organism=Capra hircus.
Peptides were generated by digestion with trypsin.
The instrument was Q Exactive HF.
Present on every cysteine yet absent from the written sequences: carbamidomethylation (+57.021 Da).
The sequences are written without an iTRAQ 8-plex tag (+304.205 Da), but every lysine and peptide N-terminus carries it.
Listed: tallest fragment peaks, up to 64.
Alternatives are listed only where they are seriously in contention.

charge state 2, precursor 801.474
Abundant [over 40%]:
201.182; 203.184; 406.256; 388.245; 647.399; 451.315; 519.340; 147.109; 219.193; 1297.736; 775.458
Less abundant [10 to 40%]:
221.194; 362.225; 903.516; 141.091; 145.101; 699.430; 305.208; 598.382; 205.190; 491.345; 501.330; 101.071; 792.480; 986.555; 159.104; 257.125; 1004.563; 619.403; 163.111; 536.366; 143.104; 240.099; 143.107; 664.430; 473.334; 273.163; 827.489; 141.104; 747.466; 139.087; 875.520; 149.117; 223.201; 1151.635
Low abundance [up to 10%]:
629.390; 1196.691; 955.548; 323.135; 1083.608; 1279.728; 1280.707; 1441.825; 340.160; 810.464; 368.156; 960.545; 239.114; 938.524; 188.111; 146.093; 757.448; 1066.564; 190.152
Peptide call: TLQQQTFK
Est. probability: 99%
Explained intensity: 43%
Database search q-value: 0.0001
Neutral mass: 1600.933 Da
Residues the ladder does not order: none
Identified fragments: y1 (451.315) | y2 (598.382) | y3 (699.430) | y4 (827.489) | y5 (955.548) | y6 (1083.608) | y7 (1196.691) | b1 (406.256) | b2 (519.340) | b3 (647.399) | b4 (775.458) | b5 (903.516) | b6 (1004.563) | b7 (1151.635) | y4-17 (810.464) | y5-17 (938.524) | y6-17 (1066.564) | b2-18 (501.330) | b3-18 (629.390) | b4-18 (757.448) | b6-18 (986.555) | a2 (491.345) | a3 (619.403) | a4 (747.466) | a5 (875.520) | Q immonium (101.071) | intact tag (305.208)